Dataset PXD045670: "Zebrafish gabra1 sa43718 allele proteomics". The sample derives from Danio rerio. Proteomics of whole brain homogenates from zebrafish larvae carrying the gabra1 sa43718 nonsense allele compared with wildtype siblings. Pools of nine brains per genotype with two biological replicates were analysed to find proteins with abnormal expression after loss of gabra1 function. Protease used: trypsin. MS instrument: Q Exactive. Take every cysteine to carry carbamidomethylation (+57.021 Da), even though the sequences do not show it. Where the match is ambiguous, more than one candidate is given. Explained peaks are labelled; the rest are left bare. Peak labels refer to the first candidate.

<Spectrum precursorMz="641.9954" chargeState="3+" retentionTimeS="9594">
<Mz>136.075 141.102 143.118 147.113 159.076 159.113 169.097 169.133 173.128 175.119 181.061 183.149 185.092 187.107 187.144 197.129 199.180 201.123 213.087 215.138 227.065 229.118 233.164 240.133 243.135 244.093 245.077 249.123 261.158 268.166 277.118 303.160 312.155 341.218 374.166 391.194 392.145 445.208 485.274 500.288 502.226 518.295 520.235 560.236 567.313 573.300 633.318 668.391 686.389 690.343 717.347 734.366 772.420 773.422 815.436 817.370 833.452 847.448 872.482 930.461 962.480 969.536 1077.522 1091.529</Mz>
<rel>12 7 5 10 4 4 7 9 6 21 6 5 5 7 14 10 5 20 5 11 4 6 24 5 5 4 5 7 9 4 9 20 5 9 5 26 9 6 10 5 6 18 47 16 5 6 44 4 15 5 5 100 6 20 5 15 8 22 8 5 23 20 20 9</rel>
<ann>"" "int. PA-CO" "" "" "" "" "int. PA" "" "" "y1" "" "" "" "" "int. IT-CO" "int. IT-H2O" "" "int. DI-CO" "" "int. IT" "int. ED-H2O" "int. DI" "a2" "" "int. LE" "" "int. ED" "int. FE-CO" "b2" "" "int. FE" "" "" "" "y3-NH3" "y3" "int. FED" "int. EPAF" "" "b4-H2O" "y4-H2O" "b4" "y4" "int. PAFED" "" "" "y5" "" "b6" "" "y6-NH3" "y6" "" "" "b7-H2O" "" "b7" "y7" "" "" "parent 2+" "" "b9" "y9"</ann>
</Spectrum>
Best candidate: FLKEPAFEDITLESER, probability 0.99
Modified residues: none
Monoisotopic mass: 1922.9626 Da
Precursor mass error: +0.9 ppm
Explained intensity: 70%
Backbone bonds with an ion: 10 of 15
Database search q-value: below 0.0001
Protein: Pre-mRNA-processing factor 40 homolog A (prpf40a, Q7ZUE4)
Residues: 668-683
Measured neutral mass: 1922.964 Da